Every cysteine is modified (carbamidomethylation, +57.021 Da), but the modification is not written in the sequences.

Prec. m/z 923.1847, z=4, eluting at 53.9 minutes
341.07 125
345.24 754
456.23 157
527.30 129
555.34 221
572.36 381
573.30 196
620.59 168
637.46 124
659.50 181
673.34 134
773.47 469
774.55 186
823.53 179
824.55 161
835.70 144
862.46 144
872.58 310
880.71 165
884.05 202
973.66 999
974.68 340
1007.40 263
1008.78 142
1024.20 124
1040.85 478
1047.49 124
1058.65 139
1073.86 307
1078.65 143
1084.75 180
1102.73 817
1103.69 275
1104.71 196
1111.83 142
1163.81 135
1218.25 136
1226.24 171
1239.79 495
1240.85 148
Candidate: DNENVVNEYSSHLEKHQLYIHETVNSNIPTK with a calcium ion in place of two protons (+37.947 Da); the site is not settled (40%)
Fragment matches: 973.66 (y9+), 1102.73 (y10+), 345.24 (y3+), 1239.79 (y11+), 773.47 (y7+), 572.36 (b5+ or y5+), 974.68 (y9+ M+1), 872.58 (y8+), 1103.69 (y10+ M+1), 1007.40 (y25+++), 555.34 (b5-NH3+ or y5-NH3+), 774.55 (y7+ M+1), 659.50 (y6+), 1084.75 (y10-H2O+), 1226.24 (b20++), 620.59 (y11++), 456.23 (b4-NH3+), 1240.85 (y11+ M+1)

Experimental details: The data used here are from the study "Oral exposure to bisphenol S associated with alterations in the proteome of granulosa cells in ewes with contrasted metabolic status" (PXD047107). The biological material was derived from Ovis aries. The digestion used trypsin. Mass spectrometer used: LTQ Orbitrap Velos. Low-resolution MS/MS; allow 0.5 m/z on fragment masses.